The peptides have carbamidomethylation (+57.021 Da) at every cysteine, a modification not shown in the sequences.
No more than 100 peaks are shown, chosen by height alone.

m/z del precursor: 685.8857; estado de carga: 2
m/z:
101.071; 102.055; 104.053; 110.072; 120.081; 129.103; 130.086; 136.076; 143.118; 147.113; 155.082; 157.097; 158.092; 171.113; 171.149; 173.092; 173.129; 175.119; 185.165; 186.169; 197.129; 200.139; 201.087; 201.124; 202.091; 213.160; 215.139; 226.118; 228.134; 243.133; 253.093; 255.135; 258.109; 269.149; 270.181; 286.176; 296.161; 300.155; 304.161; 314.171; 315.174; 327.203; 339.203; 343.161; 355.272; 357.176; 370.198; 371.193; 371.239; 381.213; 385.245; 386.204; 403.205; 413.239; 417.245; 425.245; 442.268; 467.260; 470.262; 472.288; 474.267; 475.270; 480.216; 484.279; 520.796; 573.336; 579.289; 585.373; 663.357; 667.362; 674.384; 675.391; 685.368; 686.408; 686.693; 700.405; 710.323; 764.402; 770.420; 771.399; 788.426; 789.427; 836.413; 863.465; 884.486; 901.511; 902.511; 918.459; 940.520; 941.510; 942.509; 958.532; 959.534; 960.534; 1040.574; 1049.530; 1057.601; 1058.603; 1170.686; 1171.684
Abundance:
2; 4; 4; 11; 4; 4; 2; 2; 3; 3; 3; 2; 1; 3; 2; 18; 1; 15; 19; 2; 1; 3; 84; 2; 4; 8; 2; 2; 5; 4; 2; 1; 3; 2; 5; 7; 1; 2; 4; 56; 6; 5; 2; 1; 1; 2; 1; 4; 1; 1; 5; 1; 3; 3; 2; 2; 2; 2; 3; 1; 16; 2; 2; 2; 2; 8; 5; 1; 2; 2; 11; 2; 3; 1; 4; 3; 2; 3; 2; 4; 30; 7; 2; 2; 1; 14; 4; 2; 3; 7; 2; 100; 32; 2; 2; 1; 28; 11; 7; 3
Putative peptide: AELVGLNTVGLER [confident, 99%]
Calculated mass: 1369.7565 Da
Error: +0.2 ppm
Backbone bonds with an ion: 11 of 12
Source protein: Acyl-[acyl-carrier-protein]--UDP-N-acetylglucosamine O-acyltransferase (lpxA, Q1D387)
Order taken from the database: A1-E2
Annotated peaks:
102.06	immonium E
129.10	int VG-CO
143.12	int GL-CO
157.10	int VG
158.09	y1-NH3
171.11	int GL
173.09	a2
173.13	int TV-CO
175.12	y1
185.17	int LV-CO
186.17	int LV-CO M+1
200.14	int LN-CO
201.09	b2
201.12	int TV
202.09	b2 M+1
213.16	int LV
215.14	int EL-CO
228.13	int LN
243.13	int EL
270.18	int LVG
286.18	a3
296.16	b3-H2O
300.16	int GLE
304.16	y2
314.17	b3
315.17	b3 M+1
385.25	a4
386.20	y7-NH3^2
413.24	b4
417.25	y3
442.27	a5
470.26	b5
474.27	y4
475.27	y4 M+1
573.34	y5
674.38	y6
675.39	y6 M+1
770.42	y7-H2O
771.40	y7-NH3
788.43	y7
789.43	y7 M+1
884.49	y8-NH3
901.51	y8
902.51	y8 M+1
940.52	y9-H2O
941.51	y9-NH3
942.51	y9-NH3 M+1
958.53	y9
959.53	y9 M+1
960.53	y9 M+2
1040.57	y10-NH3
1057.60	y10
1058.60	y10 M+1
1170.69	y11
1171.68	y11 M+1

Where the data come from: Sample from Myxococcus xanthus DK 1622. Sample conditions: strain: DK1622 derivative. Proteins were cut into peptides with trypsin. For these measurements the instrument was Q Exactive.